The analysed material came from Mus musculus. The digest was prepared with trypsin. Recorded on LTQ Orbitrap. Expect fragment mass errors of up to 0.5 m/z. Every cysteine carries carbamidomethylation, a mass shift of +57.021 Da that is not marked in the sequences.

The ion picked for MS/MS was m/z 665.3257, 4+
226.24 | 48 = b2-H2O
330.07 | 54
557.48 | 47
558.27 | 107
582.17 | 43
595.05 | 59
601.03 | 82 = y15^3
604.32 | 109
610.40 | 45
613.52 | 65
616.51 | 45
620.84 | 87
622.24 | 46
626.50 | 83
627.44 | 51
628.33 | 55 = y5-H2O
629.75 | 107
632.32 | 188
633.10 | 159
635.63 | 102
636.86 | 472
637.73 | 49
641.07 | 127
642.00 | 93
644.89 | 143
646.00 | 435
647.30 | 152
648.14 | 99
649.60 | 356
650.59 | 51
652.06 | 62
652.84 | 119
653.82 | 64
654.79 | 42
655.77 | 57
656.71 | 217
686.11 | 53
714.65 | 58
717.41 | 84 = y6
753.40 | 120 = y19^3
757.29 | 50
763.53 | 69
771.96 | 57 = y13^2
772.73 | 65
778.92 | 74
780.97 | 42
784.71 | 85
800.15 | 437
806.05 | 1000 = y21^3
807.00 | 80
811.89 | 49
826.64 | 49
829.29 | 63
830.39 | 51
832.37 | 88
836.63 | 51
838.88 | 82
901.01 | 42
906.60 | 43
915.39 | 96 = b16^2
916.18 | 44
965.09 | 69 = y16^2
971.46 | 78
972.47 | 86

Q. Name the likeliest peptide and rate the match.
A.
  DKGTVQTEEKPREDSQLASM(+15.99)QHK	98%